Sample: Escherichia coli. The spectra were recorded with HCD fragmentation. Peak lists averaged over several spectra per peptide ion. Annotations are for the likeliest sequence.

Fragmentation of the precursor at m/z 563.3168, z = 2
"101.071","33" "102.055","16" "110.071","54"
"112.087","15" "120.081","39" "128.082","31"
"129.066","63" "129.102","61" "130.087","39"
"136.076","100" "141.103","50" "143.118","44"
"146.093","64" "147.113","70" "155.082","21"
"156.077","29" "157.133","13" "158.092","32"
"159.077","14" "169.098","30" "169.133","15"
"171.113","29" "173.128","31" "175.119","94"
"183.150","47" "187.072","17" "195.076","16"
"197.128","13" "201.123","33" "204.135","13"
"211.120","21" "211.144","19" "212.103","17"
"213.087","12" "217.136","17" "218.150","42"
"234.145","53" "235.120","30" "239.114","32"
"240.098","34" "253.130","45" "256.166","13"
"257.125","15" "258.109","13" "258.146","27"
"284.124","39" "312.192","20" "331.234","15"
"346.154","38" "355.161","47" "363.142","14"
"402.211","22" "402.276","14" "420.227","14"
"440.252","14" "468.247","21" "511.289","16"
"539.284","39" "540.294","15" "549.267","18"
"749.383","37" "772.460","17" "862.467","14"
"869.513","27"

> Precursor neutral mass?
Subtract 1.00728 from the m/z and multiply the result by 2: 1124.619 Da.

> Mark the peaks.
147.11 [y1+]; 218.15 [y2+]; 331.23 [y3+]; 402.28 [y4+]; 772.46 [y8+]; 869.51 [y9+]; 257.13 [b2+]; 129.10 [y1-H2O+]; 130.09 [y1-NH3+]; 201.12 [y2-NH3+]; 239.11 [b2-H2O+]; 240.10 [b2-NH3+]; 101.07 [a1+]; 102.06 [immonium E]

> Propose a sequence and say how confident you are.
QQPGEALALAK, secure

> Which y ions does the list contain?
y1, y2, y3, y4, y8 and y9.

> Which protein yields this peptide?
Xylose isomerase (xylA, P00944), residues 70 to 80.